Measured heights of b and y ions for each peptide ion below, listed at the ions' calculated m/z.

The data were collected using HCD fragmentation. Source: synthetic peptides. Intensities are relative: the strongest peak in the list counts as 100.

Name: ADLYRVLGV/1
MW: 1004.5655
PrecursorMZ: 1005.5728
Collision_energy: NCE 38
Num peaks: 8
187.0713 9 b2
300.1554 56 b3
463.2187 11 b4
543.3613 6 y5
619.3198 37 b5
706.4246 6 y6
718.3882 6 b6
819.5087 100 y7

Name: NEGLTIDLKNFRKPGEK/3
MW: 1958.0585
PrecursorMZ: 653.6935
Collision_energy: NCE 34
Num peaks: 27
147.1128 6 y1
244.0928 53 b2
276.1554 1 y2
301.1143 32 b3
333.1768 2 y3
414.1983 3 b4
430.2296 15 y4
488.2722 3 y8 2+
515.2460 1 b5
552.3196 4 y9 2+
558.3246 4 y5
608.8617 25 y10 2+
628.3301 4 b6
666.3751 29 y11 2+
714.4257 5 y6
722.9172 26 y12 2+
765.4254 4 b13 2+
773.4410 74 y13 2+
829.9830 18 y14 2+
858.4938 100 y15 2+
861.4941 3 y7
906.9838 1 b16 2+
923.0151 7 y16 2+
975.5370 9 y8
1103.6320 4 y9
1216.7161 2 y10
1331.7430 4 y11

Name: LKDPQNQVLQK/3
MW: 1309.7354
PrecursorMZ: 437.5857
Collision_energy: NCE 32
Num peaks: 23
147.1128 69 y1
242.1863 33 b2
244.1656 7 y4 2+
275.1714 48 y2
291.6659 7 b5 2+
348.6874 10 b6 2+
357.2133 57 b3
388.2554 100 y3
412.7167 9 b7 2+
429.2456 8 y7 2+
454.2660 3 b4
477.7720 19 y8 2+
487.3239 62 y4
535.2855 7 y9 2+
582.3246 29 b5
615.3824 17 y5
696.3675 10 b6
729.4254 30 y6
824.4261 8 b7
857.4839 4 y7
923.4945 8 b8
954.5367 11 y8
1069.5636 3 y9

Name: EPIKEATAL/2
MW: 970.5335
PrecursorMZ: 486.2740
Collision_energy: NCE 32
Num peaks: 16
132.1019 100 y1
203.1390 45 y2
227.1026 2 b2
304.1867 3 y3
373.2263 1 y7 2+
375.2238 1 y4
385.2082 2 b7 2+
421.7527 6 y8 2+
468.2816 2 b4
597.3243 2 b5
632.3614 17 y6
668.3614 2 b6
745.4454 4 y7
769.4091 2 b7
840.4462 2 b8
842.4982 1 y8

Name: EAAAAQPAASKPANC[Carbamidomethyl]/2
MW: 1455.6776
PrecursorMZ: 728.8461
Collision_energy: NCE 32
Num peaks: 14
201.0870 10 b2
272.1241 22 b3
293.0914 4 y2
343.1612 17 b4
414.1983 15 b5
458.2213 6 y9 2+
461.1813 36 y4
589.2762 8 y5
676.3083 13 y6
747.3454 7 y7
818.3825 5 y8
915.4353 100 y9
1114.5310 11 y11
1278.6437 5 b14

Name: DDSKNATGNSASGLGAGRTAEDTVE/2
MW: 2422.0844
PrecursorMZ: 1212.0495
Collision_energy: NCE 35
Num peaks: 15
231.0612 23 b2
318.0932 22 b3
560.2311 67 b5
631.2682 68 b6
903.3802 17 b9
977.4534 40 y9
1038.4648 47 b22 2+
1048.4906 25 y10
1097.0226 45 y23 2+
1105.5120 100 y11
1138.5229 15 b24 2+
1275.6176 45 y13
1362.6495 50 y14
1433.6866 28 y15
1520.7188 20 y16

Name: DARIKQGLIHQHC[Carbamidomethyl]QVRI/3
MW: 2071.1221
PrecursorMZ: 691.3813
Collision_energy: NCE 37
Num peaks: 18
132.1019 7 y1
187.0713 11 b2
343.1725 20 b3
387.2714 17 y3
406.7134 15 y6 2+
456.2565 11 b4
515.3300 17 y4
539.2722 43 y8 2+
566.8329 82 b10 2+
584.3515 12 b5
630.8622 30 b11 2+
675.3607 63 y5
769.4315 12 b7
812.4196 100 y6
882.5156 35 b8
940.4781 73 y7
995.5997 33 b9
1077.5371 46 y8

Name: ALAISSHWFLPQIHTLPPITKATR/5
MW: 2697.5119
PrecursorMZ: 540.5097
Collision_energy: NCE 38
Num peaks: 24
175.1190 22 y1
185.1284 75 b2
238.1530 6 y4 2+
256.1656 14 b3
276.1666 9 y2
288.6768 10 y5 2+
345.2189 2 y6 2+
347.2037 53 y3
393.7452 14 y7 2+
412.2471 13 y11 3+
442.2716 58 y8 2+
475.2987 47 y4
507.2638 3 b9 2+
524.9789 7 y14 3+
576.3464 100 y5
617.8669 6 y11 2+
689.4304 17 y6
786.4832 33 y7
786.9647 18 y14 2+
843.5067 4 y15 2+
883.5359 69 y8
996.6201 10 y9
1097.6677 9 y10
1234.7267 4 y11

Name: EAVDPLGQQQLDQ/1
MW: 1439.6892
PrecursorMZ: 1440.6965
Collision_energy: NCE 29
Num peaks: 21
147.0764 4 y1
262.1034 8 y2
375.1874 4 y3
415.1823 6 b4
503.2460 13 y4
512.2351 5 b5
625.3192 13 b6
631.3046 26 y5
682.3406 10 b7
759.3632 8 y6
810.3992 46 b8
816.3846 23 y7
929.4687 4 y8
938.4578 39 b9
1026.5215 100 y9
1066.5164 33 b10
1141.5483 21 y10
1179.6005 24 b11
1240.6168 4 y11
1294.6273 14 b12
1311.6539 1 y12

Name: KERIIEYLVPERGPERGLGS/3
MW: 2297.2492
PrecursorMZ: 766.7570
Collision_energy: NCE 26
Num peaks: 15
106.0499 9 y1
163.0713 9 y2
414.2459 30 b3
464.7516 53 y9 2+
489.2780 18 y5
523.3057 30 b8 2+
572.8398 47 b9 2+
577.7993 16 y11 2+
763.9381 47 b12 2+
765.4072 100 y14 2+
769.4567 44 b6
772.3948 25 y8
905.4965 16 b15 2+
943.0125 51 y17 2+
1144.6725 23 b9

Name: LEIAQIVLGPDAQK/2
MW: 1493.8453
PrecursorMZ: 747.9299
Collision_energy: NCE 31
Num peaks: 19
147.1128 12 y1
243.1339 100 b2
275.1714 7 y2
346.2085 11 y3
356.2180 35 b3
427.2551 15 b4
461.2354 3 y4
555.3137 23 b5
558.2882 25 y5
615.3097 100 y6
668.3978 15 b6
728.3937 57 y7
767.4662 10 b7
827.4622 70 y8
880.5502 2 b8
940.5462 40 y9
1068.6047 20 y10
1139.6418 30 y11
1252.7260 9 y12

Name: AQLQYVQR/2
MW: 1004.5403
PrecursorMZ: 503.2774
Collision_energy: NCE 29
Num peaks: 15
175.1190 7 y1
200.1030 66 b2
303.1775 9 y2
313.1870 9 b3
347.1876 1 y5 2+
402.2459 13 y3
403.7296 3 y6 2+
441.2456 2 b4
467.7589 1 y7 2+
565.3093 42 y4
604.3090 1 b5
693.3679 50 y5
703.3774 1 b6
806.4519 100 y6
934.5105 1 y7

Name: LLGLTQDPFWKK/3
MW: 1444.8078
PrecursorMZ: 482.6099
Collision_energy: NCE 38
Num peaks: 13
147.1128 43 y1
227.1754 24 b2
275.2078 27 y2
284.1969 17 b3
353.2078 11 y5 2+
461.2871 36 y3
525.2744 12 y8 2+
608.3555 18 y4
610.3271 9 y10 2+
705.4083 100 y5
820.4352 23 y6
948.4938 9 y7
1049.5415 20 y8